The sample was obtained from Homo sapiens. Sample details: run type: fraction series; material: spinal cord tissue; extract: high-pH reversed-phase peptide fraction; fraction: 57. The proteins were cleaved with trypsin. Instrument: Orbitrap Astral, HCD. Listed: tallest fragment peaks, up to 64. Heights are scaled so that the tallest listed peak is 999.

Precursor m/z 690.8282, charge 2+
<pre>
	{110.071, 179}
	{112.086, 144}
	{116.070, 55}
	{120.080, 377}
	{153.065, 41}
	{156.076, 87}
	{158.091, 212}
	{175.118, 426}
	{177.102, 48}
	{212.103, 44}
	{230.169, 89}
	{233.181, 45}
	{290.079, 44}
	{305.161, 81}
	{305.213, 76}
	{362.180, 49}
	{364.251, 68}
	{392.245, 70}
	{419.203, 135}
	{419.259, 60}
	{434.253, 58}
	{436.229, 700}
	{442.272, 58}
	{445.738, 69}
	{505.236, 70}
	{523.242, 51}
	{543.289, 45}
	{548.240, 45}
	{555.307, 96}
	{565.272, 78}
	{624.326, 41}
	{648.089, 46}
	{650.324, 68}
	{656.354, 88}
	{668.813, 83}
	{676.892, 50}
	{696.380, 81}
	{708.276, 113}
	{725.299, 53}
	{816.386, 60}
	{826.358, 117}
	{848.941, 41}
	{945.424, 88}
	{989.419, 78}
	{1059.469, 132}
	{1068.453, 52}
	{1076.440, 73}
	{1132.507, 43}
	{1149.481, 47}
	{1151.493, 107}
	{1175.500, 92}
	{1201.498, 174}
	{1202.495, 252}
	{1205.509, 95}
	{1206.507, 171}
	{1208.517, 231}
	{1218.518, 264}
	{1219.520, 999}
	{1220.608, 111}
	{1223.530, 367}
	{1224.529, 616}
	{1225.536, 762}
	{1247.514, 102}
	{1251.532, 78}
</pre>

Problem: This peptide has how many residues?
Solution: Its length is 9 residues.

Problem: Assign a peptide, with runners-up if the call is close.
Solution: (+304.21)-SYTC(+57.02)EGGFR
Assignment confidence: 99%

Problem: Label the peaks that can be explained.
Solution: 112.086: imm(R-NH3), 120.080: imm(F), 158.091: y1-NH3, 175.118: y1, 305.161: y2-NH3, 305.213: cleaved tag, 362.180: y3-NH3, 364.251: a1, 392.245: b1, 419.203: y4-NH3, 436.229: y4, 548.240: y5-NH3, 555.307: b2, 565.272: y5, 656.354: b3, 708.276: y6-NH3, 725.299: y6, 816.386: b4, 945.424: b5, 989.419: y8, 1059.469: b7

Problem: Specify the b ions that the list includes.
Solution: b1, b2, b3, b4, b5 and b7.

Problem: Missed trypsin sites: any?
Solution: None were missed.

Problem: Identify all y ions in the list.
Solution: y1, y4, y5, y6 and y8.

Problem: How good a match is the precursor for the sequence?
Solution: The mass error is -3.3 ppm, as the calculated m/z is 690.8305.